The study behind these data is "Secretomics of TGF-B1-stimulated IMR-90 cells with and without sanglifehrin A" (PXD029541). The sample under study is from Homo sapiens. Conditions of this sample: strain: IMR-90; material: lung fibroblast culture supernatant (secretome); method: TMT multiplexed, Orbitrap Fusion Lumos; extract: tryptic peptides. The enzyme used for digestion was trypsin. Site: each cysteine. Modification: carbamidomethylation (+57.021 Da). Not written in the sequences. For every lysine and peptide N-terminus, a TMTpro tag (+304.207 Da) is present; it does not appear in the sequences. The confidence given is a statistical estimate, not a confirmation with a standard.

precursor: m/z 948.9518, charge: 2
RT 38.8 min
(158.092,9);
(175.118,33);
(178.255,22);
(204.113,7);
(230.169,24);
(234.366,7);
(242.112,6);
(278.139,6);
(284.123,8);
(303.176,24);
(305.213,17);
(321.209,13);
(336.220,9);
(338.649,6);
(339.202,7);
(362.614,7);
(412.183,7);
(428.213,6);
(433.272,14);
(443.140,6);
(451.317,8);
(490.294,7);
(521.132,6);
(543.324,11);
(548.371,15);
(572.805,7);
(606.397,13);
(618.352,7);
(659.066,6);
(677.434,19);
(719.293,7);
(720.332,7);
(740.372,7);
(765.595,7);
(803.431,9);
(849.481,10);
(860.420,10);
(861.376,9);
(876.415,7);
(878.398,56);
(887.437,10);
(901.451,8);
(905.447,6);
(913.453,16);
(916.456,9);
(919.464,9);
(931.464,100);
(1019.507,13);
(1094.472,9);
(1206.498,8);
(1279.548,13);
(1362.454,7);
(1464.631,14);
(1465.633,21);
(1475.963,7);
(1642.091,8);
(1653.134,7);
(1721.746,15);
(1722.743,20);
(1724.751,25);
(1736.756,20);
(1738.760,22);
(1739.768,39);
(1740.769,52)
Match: QGQGQSEPGEYEQR
Probability: 99%
Also possible: none
Mods: only the fixed ones; Calculated mass: 1895.8934 Da; Mass error: -2.3 ppm; From protein: Cell surface glycoprotein MUC18 (MCAM, P43121); Protein's organism: Homo sapiens; Residues whose order the peaks leave open: G4-Q5, S6-E7, P8-E12
Ions assigned: 175.118 is y1, 303.176 is y2, 878.398 is y7, 1094.472 is y9, 1279.548 is y11, 1464.631 is y13, 433.272 is b1, 490.294 is b2, 618.352 is b3, 803.431 is b5, 1019.507 is b7, 158.092 is y1-NH3, 861.376 is y7-NH3, 284.123 is int EPG, 305.213 is tag ion, 1465.633 is y13 iso1